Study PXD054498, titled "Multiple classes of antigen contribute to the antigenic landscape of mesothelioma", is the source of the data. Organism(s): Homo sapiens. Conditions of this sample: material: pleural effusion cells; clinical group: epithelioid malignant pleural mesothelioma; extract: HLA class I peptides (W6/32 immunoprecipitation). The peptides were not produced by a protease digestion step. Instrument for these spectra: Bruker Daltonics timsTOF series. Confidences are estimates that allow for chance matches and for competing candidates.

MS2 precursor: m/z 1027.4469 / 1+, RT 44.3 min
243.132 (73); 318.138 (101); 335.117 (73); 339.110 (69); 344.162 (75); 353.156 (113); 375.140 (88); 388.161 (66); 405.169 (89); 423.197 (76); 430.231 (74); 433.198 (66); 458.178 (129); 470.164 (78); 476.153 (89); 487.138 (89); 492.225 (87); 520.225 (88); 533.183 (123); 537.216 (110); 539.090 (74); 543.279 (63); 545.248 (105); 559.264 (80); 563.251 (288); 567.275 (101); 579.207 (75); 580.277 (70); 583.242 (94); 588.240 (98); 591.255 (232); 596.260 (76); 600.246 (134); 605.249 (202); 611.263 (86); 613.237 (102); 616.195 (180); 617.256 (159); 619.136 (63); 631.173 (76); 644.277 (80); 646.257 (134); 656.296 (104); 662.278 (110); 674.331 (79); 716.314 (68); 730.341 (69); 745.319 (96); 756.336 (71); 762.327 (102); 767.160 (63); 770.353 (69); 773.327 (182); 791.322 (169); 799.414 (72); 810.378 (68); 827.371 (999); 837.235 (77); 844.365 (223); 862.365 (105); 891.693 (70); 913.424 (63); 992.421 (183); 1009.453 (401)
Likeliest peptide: AEPYGSWAF
Posterior probability: 0.99
Chemical formula: C50H62N10O14
Mass error: -4.9 ppm
Protein match: Thiol S-methyltransferase TMT1B (TMT1B, Q6UX53)
Protein's organism: Homo sapiens
Measured neutral mass: 1026.440 Da
Assigned peaks: 318.14 = PYG internal, 405.17 = PYGS internal, 423.20 = y3, 492.23 = y4-18, 567.28 = y5, 591.26 = PYGSW internal, 605.25 = b6, 662.28 = PYGSWA internal, 730.34 = y6, 773.33 = b7-18, 791.32 = b7, 827.37 = y7, 844.37 = b8-18, 862.37 = b8, 1009.45 = p-18